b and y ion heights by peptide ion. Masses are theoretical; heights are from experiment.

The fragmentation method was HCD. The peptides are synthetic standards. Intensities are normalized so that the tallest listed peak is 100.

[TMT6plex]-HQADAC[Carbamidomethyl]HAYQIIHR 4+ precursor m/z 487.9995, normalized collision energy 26
- 156.593 (7) (y2²⁺)
- 175.119 (48) (y1)
- 184.118 (13) (b1²⁺)
- 213.135 (9) (y3²⁺)
- 248.147 (97) (b2²⁺)
- 283.666 (52) (b3²⁺)
- 312.178 (52) (y2)
- 333.706 (4) (y5²⁺)
- 350.498 (88) (b7³⁺)
- 367.229 (95) (b1)
- 374.177 (100) (b8³⁺)
- 376.698 (8) (b5²⁺)
- 415.238 (17) (y6²⁺)
- 423.549 (13) (y10³⁺)
- 425.262 (95) (y3)
- 428.531 (40) (b9³⁺)
- 450.756 (22) (y7²⁺)
- 456.713 (17) (b6²⁺)
- 461.891 (44) (y11³⁺)
- 471.217 (82) (b10³⁺)
- 495.288 (15) (b2)
- 519.286 (28) (y8²⁺)
- 525.243 (51) (b7²⁺)
- 528.256 (6) (y13³⁺)
- 538.346 (79) (y4)
- 560.761 (51) (b8²⁺)
- 592.293 (8) (b13³⁺)
- 599.301 (21) (y9²⁺)
- 634.819 (43) (y10²⁺)
- 642.293 (52) (b9²⁺)
- 666.405 (78) (y5)
- 681.352 (15) (b4)
- 692.333 (96) (y11²⁺)
- 706.322 (100) (b10²⁺)
- 727.852 (64) (y12²⁺)
- 752.389 (10) (b5)
- 762.864 (32) (b11²⁺)
- 819.406 (7) (b12²⁺)
- 829.468 (84) (y6)
- 900.505 (26) (y7)
- 912.419 (19) (b6)

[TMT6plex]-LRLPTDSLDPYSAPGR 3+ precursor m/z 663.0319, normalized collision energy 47
- 165.100 (2) (y3²⁺)
- 175.119 (84) (y1)
- 232.140 (8) (y2)
- 250.181 (61) (b2²⁺)
- 306.723 (4) (b3²⁺)
- 329.193 (71) (y3)
- 343.254 (55) (b1)
- 355.250 (4) (b4²⁺)
- 400.230 (29) (y4)
- 405.774 (8) (b5²⁺)
- 463.287 (96) (b6²⁺)
- 487.262 (63) (y5)
- 499.355 (31) (b2)
- 506.803 (14) (b7²⁺)
- 563.345 (4) (b8²⁺)
- 612.439 (4) (b3)
- 620.859 (27) (b9²⁺)
- 650.326 (33) (y6)
- 747.378 (100) (y7)
- 810.540 (4) (b5)
- 925.567 (45) (b6)
- 1012.599 (10) (b7)
- 1125.683 (2) (b8)
- 1240.710 (6) (b9)

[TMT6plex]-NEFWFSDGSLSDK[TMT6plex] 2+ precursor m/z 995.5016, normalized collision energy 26
- 344.213 (12) (b1)
- 376.276 (100) (y1)
- 473.256 (43) (b2)
- 491.303 (9) (y2)
- 578.335 (21) (y3)
- 620.324 (41) (b3)
- 691.419 (10) (y4)
- 806.403 (38) (b4)
- 835.472 (99) (y6)
- 950.499 (16) (y7)
- 953.472 (30) (b5)
- 1037.531 (34) (y8)
- 1155.531 (86) (b7)
- 1184.600 (35) (y9)
- 1212.552 (5) (b8)
- 1299.584 (6) (b9)
- 1370.679 (29) (y10)
- 1412.668 (8) (b10)
- 1499.700 (6) (b11)
- 1517.747 (21) (y11)
- 1614.727 (45) (b12)
- 1646.790 (5) (y12)

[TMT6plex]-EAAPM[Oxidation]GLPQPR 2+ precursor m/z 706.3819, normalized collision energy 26
- 175.119 (7) (y1)
- 272.172 (14) (y2)
- 359.213 (45) (b1)
- 430.250 (33) (b2)
- 456.242 (5) (y8²⁺)
- 497.283 (23) (y4)
- 501.287 (100) (b3)
- 667.389 (9) (y6)
- 745.375 (8) (b5)
- 802.397 (7) (b6)
- 911.477 (61) (y8)
- 915.481 (40) (b7)
- 982.514 (17) (y9)
- 1053.551 (32) (y10)
- 1140.592 (18) (b9)

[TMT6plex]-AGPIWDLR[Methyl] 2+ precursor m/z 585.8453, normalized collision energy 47
- 189.135 (60) (y1)
- 301.207 (21) (b1)
- 302.219 (100) (y2)
- 358.229 (29) (b2)
- 417.246 (2) (y3)
- 455.282 (6) (b3)
- 568.366 (16) (b4)
- 603.325 (1) (y4)
- 754.445 (2) (b5)
- 813.462 (1) (y6)
- 869.472 (8) (b6)
- 870.483 (6) (y7)

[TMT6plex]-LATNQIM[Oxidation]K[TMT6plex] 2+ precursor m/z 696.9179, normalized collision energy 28
- 343.254 (100) (b1)
- 376.276 (43) (y1)
- 414.291 (64) (b2)
- 515.339 (24) (b3)
- 523.311 (26) (y2)
- 525.794 (2) (y7²⁺)
- 629.382 (27) (b4)
- 636.395 (20) (y3)
- 757.441 (31) (b5)
- 764.454 (12) (y4)
- 870.525 (24) (b6)
- 878.497 (12) (y5)
- 979.544 (19) (y6)
- 1017.560 (8) (b7)
- 1050.582 (28) (y7)

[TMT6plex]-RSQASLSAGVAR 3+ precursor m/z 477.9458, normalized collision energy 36
- 175.119 (100) (y1)
- 193.639 (9) (b1²⁺)
- 246.156 (11) (y2)
- 301.185 (8) (b3²⁺)
- 380.219 (26) (b5²⁺)
- 380.719 (10) (y8²⁺)
- 402.246 (31) (y4)
- 416.238 (7) (y9²⁺)
- 436.761 (7) (b6²⁺)
- 473.283 (37) (y5)
- 480.277 (29) (b7²⁺)
- 515.796 (17) (b8²⁺)
- 544.307 (98) (b9²⁺)
- 560.315 (81) (y6)
- 593.841 (26) (b10²⁺)
- 629.359 (11) (b11²⁺)
- 673.399 (26) (y7)
- 759.431 (7) (b5)
- 760.431 (19) (y8)
- 831.468 (10) (y9)
- 959.547 (9) (b7)
- 1087.606 (17) (b9)

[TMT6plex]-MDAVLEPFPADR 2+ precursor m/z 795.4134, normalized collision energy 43
- 175.119 (100) (y1)
- 290.146 (6) (y2)
- 361.211 (19) (b1)
- 458.236 (24) (y4)
- 476.238 (83) (b2)
- 547.275 (58) (b3)
- 605.304 (3) (y5)
- 646.343 (57) (b4)
- 702.357 (48) (y6)
- 759.427 (25) (b5)
- 831.400 (4) (y7)
- 888.470 (24) (b6)
- 944.484 (6) (y8)
- 985.523 (2) (b7)
- 1043.552 (3) (y9)
- 1114.589 (16) (y10)
- 1132.591 (1) (b8)
- 1229.616 (4) (y11)
- 1415.708 (2) (b11)

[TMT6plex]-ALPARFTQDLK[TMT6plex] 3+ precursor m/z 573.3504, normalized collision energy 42
- 301.207 (81) (b1)
- 369.745 (14) (b5²⁺)
- 376.276 (62) (y1)
- 414.291 (100) (b2)
- 489.360 (65) (y2)
- 493.803 (1) (b7²⁺)
- 511.344 (4) (b3)
- 557.832 (4) (b8²⁺)
- 568.835 (2) (y7²⁺)
- 582.381 (15) (b4)
- 604.387 (24) (y3)
- 615.346 (40) (b9²⁺)
- 652.880 (11) (y9²⁺)
- 671.888 (2) (b10²⁺)
- 709.422 (5) (y10²⁺)
- 732.445 (10) (y4)
- 833.493 (10) (y5)
- 980.561 (5) (y6)
- 1229.684 (3) (b9)

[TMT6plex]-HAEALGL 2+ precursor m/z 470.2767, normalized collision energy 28
- 132.102 (12) (y1)
- 189.123 (34) (y2)
- 302.207 (6) (y3)
- 319.677 (100) (b4²⁺)
- 367.229 (9) (b1)
- 376.219 (9) (b5²⁺)
- 404.729 (19) (b6²⁺)
- 438.266 (6) (b2)
- 567.309 (26) (b3)
- 638.346 (98) (b4)
- 751.430 (33) (b5)
- 808.451 (17) (b6)

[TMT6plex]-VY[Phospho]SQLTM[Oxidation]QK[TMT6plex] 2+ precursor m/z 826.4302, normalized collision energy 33
- 329.239 (100) (b1)
- 376.276 (96) (y1)
- 504.334 (66) (y2)
- 572.268 (45) (b2)
- 651.370 (28) (y3)
- 659.300 (22) (b3)
- 752.417 (67) (y4)
- 787.359 (68) (b4)
- 865.501 (20) (y5)
- 900.443 (61) (b5)
- 993.560 (8) (y6)
- 1001.491 (17) (b6)
- 1080.592 (15) (y7)
- 1276.585 (12) (b8)
- 1323.622 (17) (y8)

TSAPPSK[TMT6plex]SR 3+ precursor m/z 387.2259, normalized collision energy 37
- 175.119 (24) (y1)
- 189.087 (12) (b2)
- 262.151 (4) (y2)
- 353.724 (10) (y4²⁺)
- 402.250 (100) (y5²⁺)
- 450.777 (84) (y6²⁺)
- 486.295 (21) (y7²⁺)
- 529.811 (9) (y8²⁺)
- 706.441 (6) (y4)
- 803.494 (41) (y5)
- 900.546 (7) (y6)